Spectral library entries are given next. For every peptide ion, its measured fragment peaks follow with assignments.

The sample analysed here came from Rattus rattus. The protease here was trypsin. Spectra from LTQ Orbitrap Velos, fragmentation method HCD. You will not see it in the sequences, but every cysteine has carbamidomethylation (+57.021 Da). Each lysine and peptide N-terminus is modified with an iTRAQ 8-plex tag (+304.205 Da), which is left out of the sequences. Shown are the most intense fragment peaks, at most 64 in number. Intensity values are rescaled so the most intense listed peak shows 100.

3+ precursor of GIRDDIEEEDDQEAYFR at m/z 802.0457
102.055; 8 (Imm-E) / 136.076; 15 (Imm-Y) / 145.107; 3 / 158.092; 6 (y1-NH3) / 175.119; 29 (y1) /
190.097; 6 / 201.184; 8 / 203.184; 5 / 219.194; 4 / 231.061; 3 (int. DD) /
241.082; 6 (int. EE-H2O) / 259.093; 3 (int. EE) / 283.144; 4 (int. YF-CO) / 305.161; 13 (y2-NH3) / 311.138; 3 (int. YF) /
316.212; 5 (b3++) / 322.187; 11 (y2) / 325.217; 6 / 337.733; 5 / 356.109; 3 /
362.231; 10 (b1) / 370.136; 3 / 373.725; 19 (b4++) / 382.238; 3 / 382.731; 5 /
395.246; 12 / 430.737; 5 / 431.238; 100 (b5++) / 445.120; 3 / 447.320; 3 (a2) /
468.224; 5 (y3-NH3) / 475.315; 8 (b2) / 485.250; 10 (y3) / 487.782; 9 (b6++) / 538.305; 9 /
552.302; 29 (b7++) / 556.288; 30 (y4) / 602.826; 6 / 614.390; 3 (b3-NH3) / 616.823; 22 (b8++) /
667.345; 4 / 681.345; 13 (b9++) / 685.330; 12 (y5) / 729.853; 3 (b10-H2O++) / 738.858; 20 (b10++) /
787.368; 5 (b11-H2O++) / 795.380; 4 (y6-H2O) / 796.040; 8 (parent-H2O+++) / 796.372; 49 (b11++) / 804.886; 5 /
813.388; 33 (y6) / 844.444; 14 (b5-NH3) / 860.400; 9 (b12++) / 861.487; 7 / 862.477; 3 /
924.923; 9 (b13++) / 928.418; 19 (y7) / 957.526; 3 (b6-NH3) / 960.440; 5 (b14++) / 1043.445; 10 (y8) /
1050.462; 10 / 1103.600; 3 (b7) / 1129.510; 3 / 1172.490; 6 (y9)
P(correct): 99%

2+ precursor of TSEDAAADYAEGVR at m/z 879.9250
112.087; 7 (Imm-R-NH3) / 129.102; 19 (int. GV-CO) / 130.098; 5 / 136.076; 60 (Imm-Y) / 139.087; 5 /
141.094; 9 / 143.082; 5 (int. AA) / 143.101; 9 / 145.105; 9 / 147.109; 8 /
157.098; 10 (int. GV) / 158.092; 35 (y1-NH3) / 159.104; 6 / 161.110; 6 / 163.111; 5 /
175.119; 74 (y1) / 187.071; 12 (int. DA) / 201.087; 9 (int. AE) / 201.184; 35 / 203.184; 19 /
205.190; 11 / 207.113; 10 (int. YA-CO) / 219.194; 9 / 221.194; 5 / 235.108; 15 (int. YA) /
240.135; 6 / 251.103; 7 (int. DY-CO) / 257.095; 5 / 257.161; 9 (y2-NH3) / 258.109; 24 (int. DAA) /
274.188; 5 (y2) / 279.098; 6 (int. DY) / 296.172; 8 / 305.209; 5 (tag ion) / 314.182; 19 (y3-NH3) /
329.147; 7 (int. DAAA) / 329.179; 6 / 331.209; 69 (y3) / 332.104; 5 (int. SED) / 350.135; 23 (int. ADY) /
362.232; 14 / 364.151; 5 (int. YAE) / 388.247; 25 / 406.257; 11 (b1) / 421.172; 14 (int. AADY) /
429.089; 13 / 443.225; 11 (y4-NH3) / 444.723; 11 / 445.120; 55 / 460.252; 7 (y4) /
493.290; 5 (b2) / 496.252; 5 / 519.176; 6 / 531.289; 10 (y5) / 622.330; 6 (b3) /
677.329; 6 (y6-NH3) / 694.352; 100 (y6) / 719.348; 6 (b4-H2O) / 737.359; 25 (b4) / 808.397; 13 (b5) /
809.388; 11 (y7) / 951.454; 6 (y9) / 1022.491; 20 (y10) / 1065.498; 9 (b8)
P(correct): 99%